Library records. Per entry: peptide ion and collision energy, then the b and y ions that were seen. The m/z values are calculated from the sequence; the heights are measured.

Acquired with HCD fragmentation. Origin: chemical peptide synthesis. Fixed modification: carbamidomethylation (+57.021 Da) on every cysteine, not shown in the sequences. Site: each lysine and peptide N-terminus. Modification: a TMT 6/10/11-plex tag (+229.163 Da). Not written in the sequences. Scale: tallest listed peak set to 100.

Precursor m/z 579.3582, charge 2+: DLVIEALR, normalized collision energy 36
```
> 175.119 99 <y_1>
> 288.203 5 <y_2>
> 345.197 51 <b_1>
> 359.240 61 <y_3>
> 458.281 41 <b_2>
> 488.283 8 <y_4>
> 557.350 100 <b_3>
> 601.367 17 <y_5>
> 670.434 65 <b_4>
> 700.435 19 <y_6>
> 799.476 99 <b_5>
> 813.519 62 <y_7>
> 870.513 82 <b_6>
> 983.597 17 <b_7>
```

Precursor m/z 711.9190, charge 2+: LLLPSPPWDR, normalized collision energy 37
```
> 175.119 67 <y_1>
> 290.146 3 <y_2>
> 335.669 2 <y_5++>
> 343.254 73 <b_1>
> 456.338 100 <b_2>
> 476.225 1 <y_3>
> 569.422 86 <b_3>
> 573.278 4 <y_4>
> 666.475 3 <b_4>
> 670.331 21 <y_5>
> 753.507 37 <b_5>
> 757.363 6 <y_6>
> 854.416 95 <y_7>
> 967.500 29 <y_8>
> 1080.584 35 <y_9>
> 1248.719 9 <b_9>
```

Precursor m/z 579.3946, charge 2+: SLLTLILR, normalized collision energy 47
```
> 175.119 100 <y_1>
> 288.203 12 <y_2>
> 317.202 26 <b_1>
> 401.287 7 <y_3>
> 430.286 37 <b_2>
> 514.371 5 <y_4>
> 543.370 48 <b_3>
> 615.419 8 <y_5>
> 644.418 90 <b_4>
> 728.503 7 <y_6>
> 757.502 31 <b_5>
> 841.587 7 <y_7>
> 870.586 7 <b_6>
```

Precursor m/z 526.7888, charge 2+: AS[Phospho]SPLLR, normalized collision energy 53
```
> 175.119 100 <y_1>
> 288.203 8 <y_2>
> 301.207 32 <b_1>
> 401.287 3 <y_3>
> 468.206 1 <b_2>
> 498.340 13 <y_4>
> 555.238 2 <b_3>
> 585.372 4 <y_5>
```

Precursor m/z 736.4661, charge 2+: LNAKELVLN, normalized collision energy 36
```
> 133.061 5 <y_1>
> 246.145 5 <y_2>
> 343.254 12 <b_1>
> 443.300 7 <b_4++>
> 457.297 8 <b_2>
> 458.297 2 <y_4>
> 507.821 63 <b_5++>
> 508.321 37 <y_7++>
> 528.334 5 <b_3>
> 564.363 100 <b_6++>
> 613.897 95 <b_7++>
> 670.439 36 <b_8++>
> 944.598 4 <y_6>
> 1014.635 6 <b_5>
> 1015.635 5 <y_7>
> 1127.719 5 <b_6>
> 1129.678 5 <y_8>
> 1226.787 4 <b_7>
```

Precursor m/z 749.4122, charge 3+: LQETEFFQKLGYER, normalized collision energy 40
```
> 175.119 100 <y_1>
> 304.162 7 <y_2>
> 343.254 70 <b_1>
> 467.225 10 <y_3>
> 471.313 45 <b_2>
> 497.798 6 <y_6++>
> 524.246 32 <y_4>
> 561.827 6 <y_7++>
> 600.355 42 <b_3>
> 635.361 8 <y_8++>
> 637.330 27 <y_5>
> 701.403 28 <b_4>
> 708.896 16 <y_9++>
> 773.417 5 <y_10++>
> 805.453 21 <b_9++>
> 823.941 13 <y_11++>
> 830.446 79 <b_5>
> 861.995 7 <b_10++>
> 888.462 9 <y_12++>
> 890.506 11 <b_11++>
> 952.491 14 <y_13++>
> 977.514 45 <b_6>
> 994.588 14 <y_6>
> 1036.559 20 <b_13++>
> 1122.647 13 <y_7>
> 1124.583 16 <b_7>
> 1252.641 20 <b_8>
> 1269.715 24 <y_8>
> 1416.784 10 <y_9>
> 1545.826 6 <y_10>
> 1646.874 6 <y_11>
> 1775.917 5 <y_12>
```

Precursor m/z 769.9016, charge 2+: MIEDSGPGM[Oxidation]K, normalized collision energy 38
```
> 361.211 100 <b_1>
> 376.276 42 <y_1>
> 474.295 38 <b_2>
> 523.311 2 <y_2>
> 603.337 28 <b_3>
> 677.385 6 <y_4>
> 718.364 76 <b_4>
> 734.407 5 <y_5>
> 805.396 16 <b_5>
> 821.439 9 <y_6>
> 862.418 18 <b_6>
> 936.466 3 <y_7>
> 959.471 2 <b_7>
> 1016.492 7 <b_8>
> 1065.508 3 <y_8>
> 1178.592 2 <y_9>
```

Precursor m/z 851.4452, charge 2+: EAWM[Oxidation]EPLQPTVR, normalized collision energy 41
```
> 175.119 47 <y_1>
> 274.187 13 <y_2>
> 357.219 1 <y_6++>
> 359.213 100 <b_1>
> 375.235 2 <y_3>
> 430.250 76 <b_2>
> 470.267 7 <y_8++>
> 472.288 28 <y_4>
> 600.346 8 <y_5>
> 616.329 45 <b_3>
> 713.430 4 <y_6>
> 763.365 5 <b_4>
> 810.483 64 <y_7>
> 892.407 8 <b_5>
> 939.526 11 <y_8>
```

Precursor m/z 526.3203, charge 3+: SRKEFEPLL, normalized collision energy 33
```
> 132.102 55 <y_1>
> 245.186 18 <y_2>
> 342.239 48 <y_3>
> 415.784 9 <b_3++>
> 480.306 27 <b_4++>
> 553.840 18 <b_5++>
> 618.350 100 <y_5>
> 630.879 6 <y_8++>
> 666.887 48 <b_7++>
> 723.429 70 <b_8++>
```

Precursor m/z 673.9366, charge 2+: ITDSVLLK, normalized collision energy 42
```
> 343.254 64 <b_1>
> 376.276 100 <y_1>
> 444.302 21 <b_2>
> 489.360 62 <y_2>
> 559.329 100 <b_3>
> 602.444 48 <y_3>
> 646.361 67 <b_4>
> 701.512 9 <y_4>
> 745.429 54 <b_5>
> 788.544 34 <y_5>
> 858.513 45 <b_6>
> 903.571 8 <y_6>
> 971.597 13 <b_7>
> 1004.619 20 <y_7>
```